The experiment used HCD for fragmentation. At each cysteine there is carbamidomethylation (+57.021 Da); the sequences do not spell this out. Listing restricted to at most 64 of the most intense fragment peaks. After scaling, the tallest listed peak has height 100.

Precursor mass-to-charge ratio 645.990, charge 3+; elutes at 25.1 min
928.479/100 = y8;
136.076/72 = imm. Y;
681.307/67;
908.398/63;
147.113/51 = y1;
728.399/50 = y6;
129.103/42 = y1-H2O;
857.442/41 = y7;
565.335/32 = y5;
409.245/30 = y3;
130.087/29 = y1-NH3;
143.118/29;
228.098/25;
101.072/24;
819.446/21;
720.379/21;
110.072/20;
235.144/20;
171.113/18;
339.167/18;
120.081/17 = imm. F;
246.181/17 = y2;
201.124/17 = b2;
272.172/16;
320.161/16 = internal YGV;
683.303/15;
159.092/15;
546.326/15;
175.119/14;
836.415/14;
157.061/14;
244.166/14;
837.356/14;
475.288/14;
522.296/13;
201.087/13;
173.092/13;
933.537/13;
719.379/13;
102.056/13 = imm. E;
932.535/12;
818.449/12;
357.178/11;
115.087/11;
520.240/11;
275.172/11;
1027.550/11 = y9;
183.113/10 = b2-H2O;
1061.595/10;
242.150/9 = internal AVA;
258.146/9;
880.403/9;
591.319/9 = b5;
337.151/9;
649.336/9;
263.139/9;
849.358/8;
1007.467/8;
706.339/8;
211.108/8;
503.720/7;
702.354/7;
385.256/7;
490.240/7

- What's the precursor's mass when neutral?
  That works out to 1934.948 Da: (m/z − 1.00728) × 3.

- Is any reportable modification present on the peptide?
  No, none to report.

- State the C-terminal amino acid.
  Lysine, K.

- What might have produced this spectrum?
  1. LSFDKSCAVAEYGVYVK	99%

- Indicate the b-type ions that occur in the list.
  b2 and b5.